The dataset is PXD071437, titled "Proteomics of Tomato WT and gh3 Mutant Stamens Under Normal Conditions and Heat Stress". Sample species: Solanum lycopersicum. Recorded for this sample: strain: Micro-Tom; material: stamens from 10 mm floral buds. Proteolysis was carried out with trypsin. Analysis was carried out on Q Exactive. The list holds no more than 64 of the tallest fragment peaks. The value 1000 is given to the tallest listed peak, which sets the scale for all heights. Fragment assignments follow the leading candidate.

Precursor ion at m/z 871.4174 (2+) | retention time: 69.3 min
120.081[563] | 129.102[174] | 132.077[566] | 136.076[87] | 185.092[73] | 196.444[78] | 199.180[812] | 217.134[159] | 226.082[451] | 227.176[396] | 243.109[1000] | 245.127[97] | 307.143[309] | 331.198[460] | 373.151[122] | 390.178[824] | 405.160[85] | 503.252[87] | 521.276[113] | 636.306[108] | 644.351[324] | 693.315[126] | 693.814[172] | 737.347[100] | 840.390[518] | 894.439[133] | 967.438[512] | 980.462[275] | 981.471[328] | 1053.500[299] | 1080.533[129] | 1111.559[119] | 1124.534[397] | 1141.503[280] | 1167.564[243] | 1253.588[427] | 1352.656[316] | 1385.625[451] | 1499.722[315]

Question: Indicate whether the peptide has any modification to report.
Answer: Yes, the following: carbamidomethylation on C14.

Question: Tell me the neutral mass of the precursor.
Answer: The calculation (m/z − 1.00728) × 2 returns 1740.820 Da.

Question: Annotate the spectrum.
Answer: immonium F 120.081; y1-H2O 129.102; b2-NH3 226.082; b2 243.109; y2 307.143; b3-NH3 373.151; b3 390.178; y4 521.276; y5 636.306; y7 840.390; y9 1053.500; y10 1124.534; y11 1253.588; y12 1352.656; y13 1499.722

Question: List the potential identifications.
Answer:
  NQFVEANVGFDTIC(+57.02)K (confident)

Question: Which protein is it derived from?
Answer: Pyrophosphate--fructose 6-phosphate 1-phosphotransferase subunit alpha (PFP-ALPHA, A0A3Q7GC67), residues 225 to 239.